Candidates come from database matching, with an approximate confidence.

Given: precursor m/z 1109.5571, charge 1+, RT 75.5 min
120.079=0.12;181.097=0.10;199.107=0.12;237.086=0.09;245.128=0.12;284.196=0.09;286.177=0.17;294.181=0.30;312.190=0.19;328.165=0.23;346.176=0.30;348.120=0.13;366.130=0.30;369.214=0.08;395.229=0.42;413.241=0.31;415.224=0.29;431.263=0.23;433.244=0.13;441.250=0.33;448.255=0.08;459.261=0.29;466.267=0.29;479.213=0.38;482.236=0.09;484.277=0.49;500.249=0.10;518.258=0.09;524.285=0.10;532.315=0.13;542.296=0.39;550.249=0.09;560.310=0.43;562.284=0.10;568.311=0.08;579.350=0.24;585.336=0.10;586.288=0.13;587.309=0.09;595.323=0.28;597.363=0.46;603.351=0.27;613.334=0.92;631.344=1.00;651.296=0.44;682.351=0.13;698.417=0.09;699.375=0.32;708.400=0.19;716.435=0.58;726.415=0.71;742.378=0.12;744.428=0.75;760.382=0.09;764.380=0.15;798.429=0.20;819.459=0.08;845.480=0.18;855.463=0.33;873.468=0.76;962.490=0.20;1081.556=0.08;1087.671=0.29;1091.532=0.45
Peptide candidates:
#1 LPTFTALEMS 99%
Molecular formula: C50H80N10O16S
Theoretical neutral mass: 1108.5474 Da
Precursor mass error: +2.1 ppm
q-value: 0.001
Source protein: Endogenous Bornavirus-like nucleoprotein 1 (EBLN1, P0CF75)
Species: Homo sapiens
Matched peaks: immonium F = 120.079, internal PT-H2O = 181.097, internal PT = 199.107, y2 = 237.086, a3 = 284.196, internal TAL = 286.177, b3 = 312.190, internal PTF-H2O = 328.165, internal PTF = 346.176, y3-H2O = 348.120, y3 = 366.130, a4 = 431.263, internal FTAL = 433.244, b4 = 459.261, y4 = 479.213, internal PTFTA = 518.258, b5-H2O = 542.296, y5 = 550.249, b5 = 560.310, a6 = 603.351, b6-H2O = 613.334, b6 = 631.344, y6 = 651.296, a7 = 716.435, b7-H2O = 726.415, b7 = 744.428, b8-H2O = 855.463, b8 = 873.468, prec-H2O = 1091.532

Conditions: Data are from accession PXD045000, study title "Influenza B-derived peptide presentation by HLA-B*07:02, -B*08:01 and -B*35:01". Sample from Homo sapiens. Recorded for this sample: strain: C1R.B*35:01; material: B-lymphoblastoid cells; genotype: transfected with HLA-B*35:01; treatment: uninfected; extract: HLA class I peptides immunopurified with W6/32 antibody; fraction: pool 6. No protease was added before measurement. The experiment used Q Exactive as its mass spectrometer.